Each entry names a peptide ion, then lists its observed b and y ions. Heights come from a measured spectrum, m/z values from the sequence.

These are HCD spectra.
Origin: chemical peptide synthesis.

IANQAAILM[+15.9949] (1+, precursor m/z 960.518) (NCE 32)
[569.304,100] <b(6)>
[498.267,66] <b(5)>
[279.137,60] <y(2)>
[682.388,32] <b(7)>
[166.053,29] <y(1)>
[427.230,27] <b(4)>
[299.171,17] <b(3)>
[185.128,15] <b(2)>
[463.258,12] <y(4)>
[392.221,11] <y(3)>
[534.296,7] <y(5)>
[795.472,5] <b(8)>
[662.354,2] <y(6)>

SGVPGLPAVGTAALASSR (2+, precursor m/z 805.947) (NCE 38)
[1100.606,100] <y(12)>
[833.448,39] <y(9)>
[932.516,19] <y(10)>
[1003.553,14] <y(11)>
[675.378,8] <y(7)>
[604.341,7] <y(6)>
[1367.764,7] <y(15)>
[550.807,6] <y(12) 2+>
[776.426,6] <y(8)>
[1270.711,6] <y(14)>
[175.119,5] <y(1)>
[420.220,5] <y(4)>
[533.304,5] <y(5)>
[398.203,4] <b(5)>
[511.287,4] <b(6)>
[244.129,3] <b(3)>
[349.183,2] <y(3)>
[1213.690,2] <y(13)>
[262.151,1] <y(2)>

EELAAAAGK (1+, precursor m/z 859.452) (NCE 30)
[346.208,100] <y(4)>
[275.171,78] <y(3)>
[585.288,69] <b(6)>
[417.246,68] <y(5)>
[514.251,57] <b(5)>
[488.283,47] <y(6)>
[443.214,45] <b(4)>
[372.177,43] <b(3)>
[259.092,36] <b(2)>
[601.367,29] <y(7)>
[204.134,27] <y(2)>
[656.325,23] <b(7)>
[147.113,9] <y(1)>
[730.409,4] <y(8)>

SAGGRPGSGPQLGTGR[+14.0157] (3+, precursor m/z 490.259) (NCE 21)
[655.850,100] <y(14) 2+>
[404.225,32] <y(4)>
[476.733,23] <b(11) 2+>
[533.275,20] <b(12) 2+>
[159.076,18] <b(2)>
[517.309,15] <y(5)>
[371.714,8] <y(7) 2+>
[727.348,7] <b(9)>
[520.778,5] <y(11) 2+>
[691.368,5] <y(15) 2+>
[429.220,4] <b(5)>
[627.339,4] <y(13) 2+>
[952.460,4] <b(11)>
[347.204,3] <y(3)>
[561.786,3] <b(13) 2+>
[645.368,3] <y(6)>
[400.225,2] <y(8) 2+>
[412.704,2] <b(10) 2+>
[670.327,2] <b(8)>
[216.098,1] <b(3)>
[259.158,1] <y(5) 2+>

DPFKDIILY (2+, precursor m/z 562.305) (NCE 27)
[829.445,100] <b(7)>
[182.081,55] <y(1)>
[295.165,54] <y(2)>
[716.361,35] <b(6)>
[942.529,33] <b(8)>
[415.226,7] <b(7) 2+>
[471.768,5] <b(8) 2+>
[488.250,5] <b(4)>
[603.277,5] <b(5)>
[911.524,4] <y(7)>
[213.087,3] <b(2)>
[360.155,3] <b(3)>
[504.792,3] <y(8) 2+>
[764.455,3] <y(6)>

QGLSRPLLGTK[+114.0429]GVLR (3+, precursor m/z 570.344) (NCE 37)
[444.293,100] <y(4)>
[844.500,62] <y(7)>
[790.983,61] <y(14) 2+>
[175.119,52] <y(1)>
[705.931,39] <y(12) 2+>
[762.473,34] <y(13) 2+>
[686.431,29] <y(5)>
[787.478,19] <y(6)>
[1023.595,18] <b(10)>
[957.584,15] <y(8)>
[387.271,14] <y(3)>
[186.087,11] <b(2)>
[288.203,11] <y(2)>
[584.364,10] <y(10) 2+>
[299.171,6] <b(3)>
[394.243,6] <y(6) 2+>
[1070.668,6] <y(9)>

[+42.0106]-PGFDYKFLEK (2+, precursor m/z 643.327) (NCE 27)
[942.493,100] <y(7)>
[1146.583,85] <y(9)>
[197.092,59] <b(2)>
[459.187,47] <b(4)>
[147.113,46] <y(1)>
[827.466,46] <y(6)>
[545.284,45] <y(8) 2+>
[344.160,39] <b(3)>
[276.155,32] <y(2)>
[1139.541,28] <b(9)>
[1010.498,27] <b(8)>
[536.308,25] <y(4)>
[664.403,24] <y(5)>
[897.414,22] <b(7)>
[389.239,17] <y(3)>
[1089.562,17] <y(8)>
[622.251,12] <b(5)>
[471.750,10] <y(7) 2+>
[414.237,3] <y(6) 2+>

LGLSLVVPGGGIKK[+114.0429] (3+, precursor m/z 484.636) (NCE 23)
[385.730,100] <y(7) 2+>
[770.452,37] <y(7)>
[583.381,16] <b(6)>
[435.264,11] <y(8) 2+>
[682.450,7] <b(7)>
[673.399,6] <y(6)>
[484.313,5] <b(5)>
[669.909,5] <y(13) 2+>
[371.229,4] <b(4)>
[584.856,3] <y(11) 2+>
[616.378,3] <y(5)>
[171.113,2] <b(2)>
[284.197,2] <b(3)>
[484.798,2] <y(9) 2+>
[541.340,2] <y(10) 2+>
[869.520,2] <y(8)>

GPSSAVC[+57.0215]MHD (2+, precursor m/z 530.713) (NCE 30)
[906.344,100] <y(8)>
[661.243,72] <y(5)>
[155.081,67] <b(2)>
[562.175,66] <y(4)>
[271.104,64] <y(2)>
[819.312,63] <y(7)>
[732.280,55] <y(6)>
[242.114,41] <b(3)>
[502.202,35] <y(9) 2+>
[402.144,26] <y(3)>
[400.183,9] <b(5)>
[329.146,8] <b(4)>
[366.644,3] <y(6) 2+>
[499.251,3] <b(6)>
[331.125,2] <y(5) 2+>
[464.194,2] <b(9) 2+>

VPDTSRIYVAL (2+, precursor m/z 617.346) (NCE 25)
[567.811,100] <y(10) 2+>
[551.798,51] <b(10) 2+>
[516.280,38] <b(9) 2+>
[203.139,31] <y(2)>
[466.745,30] <b(8) 2+>
[1031.552,30] <b(9)>
[932.484,23] <b(8)>
[1037.563,23] <y(9)>
[1134.615,13] <y(10)>
[1102.589,10] <b(10)>
[132.102,9] <y(1)>
[197.128,7] <b(2)>
[922.536,7] <y(8)>
[302.207,5] <y(3)>
[769.420,5] <b(7)>
[821.488,5] <y(7)>
[312.155,3] <b(3)>
[413.203,2] <b(4)>
[465.271,2] <y(4)>
[656.336,2] <b(6)>
[385.214,1] <b(7) 2+>
[734.456,1] <y(6)>

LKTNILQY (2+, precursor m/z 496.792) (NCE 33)
[182.081,100] <y(1)>
[570.361,81] <b(5)>
[683.445,40] <b(6)>
[310.140,23] <y(2)>
[440.250,20] <y(7) 2+>
[457.277,19] <b(4)>
[242.186,16] <b(2)>
[879.493,13] <y(7)>
[811.504,12] <b(7)>
[423.224,9] <y(3)>
[343.234,7] <b(3)>
[536.308,6] <y(4)>

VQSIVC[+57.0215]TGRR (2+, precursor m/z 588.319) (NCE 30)
[228.134,100] <b(2)>
[175.119,82] <y(1)>
[538.785,65] <y(9) 2+>
[315.166,51] <b(3)>
[948.504,50] <y(8)>
[1001.520,42] <b(9)>
[474.756,31] <y(8) 2+>
[748.388,28] <y(6)>
[649.320,20] <y(5)>
[861.472,8] <y(7)>
[428.250,7] <b(4)>
[374.698,6] <y(6) 2+>
[489.289,6] <y(4)>